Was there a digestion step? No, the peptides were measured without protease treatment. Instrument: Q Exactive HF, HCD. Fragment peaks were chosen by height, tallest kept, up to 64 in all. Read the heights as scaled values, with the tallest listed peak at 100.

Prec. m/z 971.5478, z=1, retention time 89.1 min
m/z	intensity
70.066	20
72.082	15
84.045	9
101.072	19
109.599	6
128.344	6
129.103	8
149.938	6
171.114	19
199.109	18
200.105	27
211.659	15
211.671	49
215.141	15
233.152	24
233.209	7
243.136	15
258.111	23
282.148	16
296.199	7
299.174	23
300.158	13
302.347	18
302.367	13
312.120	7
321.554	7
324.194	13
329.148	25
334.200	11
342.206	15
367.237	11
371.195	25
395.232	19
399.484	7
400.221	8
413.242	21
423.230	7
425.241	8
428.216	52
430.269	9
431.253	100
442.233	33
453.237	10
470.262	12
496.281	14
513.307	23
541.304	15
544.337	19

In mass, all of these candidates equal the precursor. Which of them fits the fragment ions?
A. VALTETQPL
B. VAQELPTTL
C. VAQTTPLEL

B
Number of matched b and y ions: 1 for A, 8 for B and 3 for C.

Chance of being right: 0.99
Fragment matches: {"y4": 431.253, "b4": 428.216, "int. AQEL": 442.233, "int. AQE": 329.148, "int. QEL": 371.195, "y2": 233.152, "b3": 299.174, "a5": 513.307, "y4-H2O": 413.242, "immonium P": 70.066, "y5": 544.337, "b2": 171.114, "immonium Q": 101.072, "int. PTT-H2O": 282.148, "y2-H2O": 215.141, "immonium V": 72.082, "b5": 541.304, "int. PTT": 300.158, "y3": 334.200, "immonium E-H2O": 84.045, "a4": 400.221}